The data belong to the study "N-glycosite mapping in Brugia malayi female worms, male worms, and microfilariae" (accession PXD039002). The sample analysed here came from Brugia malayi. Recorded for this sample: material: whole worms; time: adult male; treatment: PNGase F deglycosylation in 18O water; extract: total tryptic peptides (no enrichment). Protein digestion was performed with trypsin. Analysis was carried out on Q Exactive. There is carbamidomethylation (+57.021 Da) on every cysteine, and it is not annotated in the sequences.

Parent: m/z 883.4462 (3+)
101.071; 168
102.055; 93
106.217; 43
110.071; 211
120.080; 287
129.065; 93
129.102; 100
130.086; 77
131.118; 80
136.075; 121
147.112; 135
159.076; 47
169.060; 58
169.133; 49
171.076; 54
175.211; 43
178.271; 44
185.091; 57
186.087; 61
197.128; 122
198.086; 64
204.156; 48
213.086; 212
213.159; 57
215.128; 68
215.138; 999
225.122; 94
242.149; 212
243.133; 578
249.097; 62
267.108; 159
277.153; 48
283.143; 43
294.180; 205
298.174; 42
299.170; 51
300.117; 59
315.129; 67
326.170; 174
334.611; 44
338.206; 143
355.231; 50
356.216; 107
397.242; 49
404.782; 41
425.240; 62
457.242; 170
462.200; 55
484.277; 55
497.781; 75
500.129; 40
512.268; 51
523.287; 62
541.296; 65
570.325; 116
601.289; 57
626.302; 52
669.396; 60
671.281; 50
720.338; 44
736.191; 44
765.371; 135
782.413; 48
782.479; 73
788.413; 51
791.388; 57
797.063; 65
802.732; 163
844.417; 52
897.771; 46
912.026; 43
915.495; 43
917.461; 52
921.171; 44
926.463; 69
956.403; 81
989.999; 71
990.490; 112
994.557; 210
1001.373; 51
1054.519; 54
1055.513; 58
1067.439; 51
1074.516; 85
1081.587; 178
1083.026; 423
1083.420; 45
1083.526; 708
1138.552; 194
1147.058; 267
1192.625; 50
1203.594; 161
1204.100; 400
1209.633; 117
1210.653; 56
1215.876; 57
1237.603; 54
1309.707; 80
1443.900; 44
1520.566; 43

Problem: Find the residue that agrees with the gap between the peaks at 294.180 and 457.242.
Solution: The gap is 163.062, which matches tyrosine (Y), residue mass 163.063.

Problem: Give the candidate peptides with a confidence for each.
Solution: EIIQGEQFEHEVQSPDLVIYFK (near certain)

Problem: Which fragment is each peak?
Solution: 147.11 is y1, 294.18 is y2, 457.24 is y3, 570.33 is y4, 669.40 is y5, 782.48 is y6, 994.56 is y8, 497.78 is y8++, 1081.59 is y9, 1209.63 is y10, 990.00 is y16++, 1054.52 is y17++, 1083.03 is y18++, 1147.06 is y19++, 1203.59 is y20++, 802.73 is y20+++, 243.13 is b2, 356.22 is b3, 484.28 is b4, 541.30 is b5, 1074.52 is b9, 720.34 is b12++, 129.10 is y1-H2O, 130.09 is y1-NH3, 277.15 is y2-NH3, 1192.63 is y10-NH3, 917.46 is y15-NH3++, 1138.55 is y19-NH3++, 225.12 is b2-H2O, 338.21 is b3-H2O, 523.29 is b5-H2O, 102.06 is a1, 215.14 is a2, 185.09 is int(SP), 186.09 is int(QG), 213.09 is int(PD), 213.16 is int(LV), 242.15 is int(IQ), 249.10 is int(EH-H2O), 267.11 is int(EH), 299.17 is int(IQG), 300.12 is int(SPD), 315.13 is int(QGE), 326.17 is int(PDL), 355.23 is int(IIQ), 425.24 is int(PDLV), 462.20 is int(GEQF), 101.07 is immonium Q, 110.07 is immonium H, 120.08 is immonium F, 136.08 is immonium Y, 1083.53 is y18++ 13C, 1204.10 is y20++ 13C